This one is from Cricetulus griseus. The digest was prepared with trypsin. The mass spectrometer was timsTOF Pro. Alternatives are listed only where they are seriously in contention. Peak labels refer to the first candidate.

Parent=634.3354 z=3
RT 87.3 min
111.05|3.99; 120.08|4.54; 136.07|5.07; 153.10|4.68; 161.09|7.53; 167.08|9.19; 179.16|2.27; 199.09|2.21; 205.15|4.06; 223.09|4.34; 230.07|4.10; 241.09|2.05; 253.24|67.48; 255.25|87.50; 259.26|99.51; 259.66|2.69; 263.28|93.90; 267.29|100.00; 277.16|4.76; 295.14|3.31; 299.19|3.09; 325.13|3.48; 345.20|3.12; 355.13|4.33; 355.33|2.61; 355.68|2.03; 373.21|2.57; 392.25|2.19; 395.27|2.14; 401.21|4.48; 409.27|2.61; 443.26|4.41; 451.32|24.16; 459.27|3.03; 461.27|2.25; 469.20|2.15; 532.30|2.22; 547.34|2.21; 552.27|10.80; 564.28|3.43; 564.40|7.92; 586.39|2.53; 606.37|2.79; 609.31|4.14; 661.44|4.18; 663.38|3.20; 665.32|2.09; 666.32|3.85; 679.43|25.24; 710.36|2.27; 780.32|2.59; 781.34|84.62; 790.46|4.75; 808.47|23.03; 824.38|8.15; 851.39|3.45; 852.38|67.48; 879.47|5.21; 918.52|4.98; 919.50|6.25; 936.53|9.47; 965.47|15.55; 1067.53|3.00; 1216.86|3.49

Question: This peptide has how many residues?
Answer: Number of residues: 12.

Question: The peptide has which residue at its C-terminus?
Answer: K, lysine.

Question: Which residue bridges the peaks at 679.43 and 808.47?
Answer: The separation is 129.04, consistent with glutamate (E) at residue mass 129.04.

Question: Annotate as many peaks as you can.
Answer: 451.32 y1; 564.40 y2; 679.43 y3; 808.47 y4; 936.53 y5; 392.25 b1; 552.27 b2; 666.32 b4; 781.34 b5; 852.38 b6; 965.47 b7; 790.46 y4-H2O; 918.52 y5-H2O; 919.50 y5-NH3

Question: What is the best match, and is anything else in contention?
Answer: (+304.21)-SC(+57.02)GGDAIQEDLK(+304.21) (0.99)

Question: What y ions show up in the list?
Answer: y1, y2, y3, y4 and y5.

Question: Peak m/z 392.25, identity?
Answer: At m/z 392.25: b1, corresponding to the first residue (S), charge 1+.

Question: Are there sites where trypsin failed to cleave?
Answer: No missed cleavages.

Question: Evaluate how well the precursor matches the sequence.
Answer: Using the theoretical m/z of 634.3359, one obtains an error of -0.7 ppm.